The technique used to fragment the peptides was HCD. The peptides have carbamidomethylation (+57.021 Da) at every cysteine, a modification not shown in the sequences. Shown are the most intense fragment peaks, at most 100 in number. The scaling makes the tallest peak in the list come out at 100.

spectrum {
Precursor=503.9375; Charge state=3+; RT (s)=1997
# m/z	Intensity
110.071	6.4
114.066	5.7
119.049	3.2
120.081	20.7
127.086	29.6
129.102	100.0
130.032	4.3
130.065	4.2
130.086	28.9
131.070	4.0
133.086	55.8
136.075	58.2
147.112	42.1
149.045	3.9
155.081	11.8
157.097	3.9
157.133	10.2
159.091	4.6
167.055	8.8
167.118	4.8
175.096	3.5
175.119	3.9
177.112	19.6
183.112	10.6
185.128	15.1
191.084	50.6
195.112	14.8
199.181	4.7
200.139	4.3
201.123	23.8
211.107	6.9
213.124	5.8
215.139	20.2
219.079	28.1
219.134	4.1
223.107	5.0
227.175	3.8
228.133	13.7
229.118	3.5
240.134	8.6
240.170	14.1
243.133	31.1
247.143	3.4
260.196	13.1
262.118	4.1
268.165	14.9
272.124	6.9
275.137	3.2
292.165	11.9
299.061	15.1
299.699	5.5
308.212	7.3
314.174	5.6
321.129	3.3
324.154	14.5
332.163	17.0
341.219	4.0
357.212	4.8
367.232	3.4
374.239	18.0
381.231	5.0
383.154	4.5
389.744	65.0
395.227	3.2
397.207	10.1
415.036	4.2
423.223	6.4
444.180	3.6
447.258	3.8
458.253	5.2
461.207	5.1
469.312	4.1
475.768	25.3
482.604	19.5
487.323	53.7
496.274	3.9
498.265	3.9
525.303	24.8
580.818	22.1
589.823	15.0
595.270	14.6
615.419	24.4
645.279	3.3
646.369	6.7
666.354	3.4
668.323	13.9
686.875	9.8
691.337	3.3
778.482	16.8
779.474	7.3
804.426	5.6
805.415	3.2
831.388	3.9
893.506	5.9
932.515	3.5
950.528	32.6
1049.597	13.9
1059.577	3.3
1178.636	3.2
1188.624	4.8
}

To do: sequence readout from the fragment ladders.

Precursor m/z 503.9375 at 3+ works out to 1508.791 Da neutral mass.

y series, C-terminal residue first, counted from water plus a proton (19.018):
y1 147.112: +128.094 = K
y2 260.196: +113.084 = L/I
y3 374.239: +114.043 = N
y4 487.323: +113.084 = L/I
y5 615.419: +128.096 = K
y6 778.482: +163.063 = Y
y7 893.506: +115.024 = D
y8 950.528: +57.022 = G
y9 1049.597: +99.069 = V
y10 1178.636: +129.039 = E
From the final y ion to the full peptide (MH+): 331.16 = a gap that this step does not resolve

b series, read from the N-terminus, beginning at a proton (1.007):
b2 219.079: +218.072 = a gap consistent with A + M(+15.99), or M + S
b3 332.163: +113.084 = L/I
b4 461.207: +129.044 = E

Reading, N- to C-terminus: <gap 218.072>LEVGDYKLNLK (unresolved stretches are given as masses). Mass does not tell L from I, so L stands for either.

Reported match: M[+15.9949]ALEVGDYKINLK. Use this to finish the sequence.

218.072 = M[+15.9949]A (calculated 218.073)
Its calculated mass is 1508.791 Da, and the precursor gives 1508.791.

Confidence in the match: 99%
Labelled peaks: 147.11 = y1+; 260.20 = y2+; 374.24 = y3+; 487.32 = y4+; 615.42 = y5+; 308.21 = y5++; 778.48 = y6+; 389.74 = y6++; 893.51 = y7+; 447.26 = y7++; 950.53 = y8+; 475.77 = y8++; 1049.60 = y9+; 525.30 = y9++; 1178.64 = y10+; 589.82 = y10++; 646.37 = y11++; 219.08 = b2+; 332.16 = b3+; 461.21 = b4+; 129.10 = y1-H2O+; 130.09 = y1-NH3+; 357.21 = y3-NH3+; 469.31 = y4-H2O+; 299.70 = y5-NH3++; 381.23 = y6-NH3++; 932.52 = y8-H2O+; 580.82 = y10-H2O++; 155.08 = b2-CH4SO+; 268.17 = b3-CH4SO+; 397.21 = b4-CH4SO+; 496.27 = b5-CH4SO+; 668.32 = b7-CH4SO+; 831.39 = b8-CH4SO+; 191.08 = a2+; 482.60 = p-CH4SO+++; 498.27 = p-NH3+++; 157.10 = internal VG; 157.13 = internal AL-CO; 185.13 = internal AL; 200.14 = internal IN-CO; 201.12 = internal EV-CO; 211.11 = internal EV-H2O; 215.14 = internal LE-CO; 228.13 = internal IN; 229.12 = internal EV; 243.13 = internal LE; 272.12 = internal VGD; 292.17 = internal YK; 341.22 = internal INL; 136.08 = Y immonium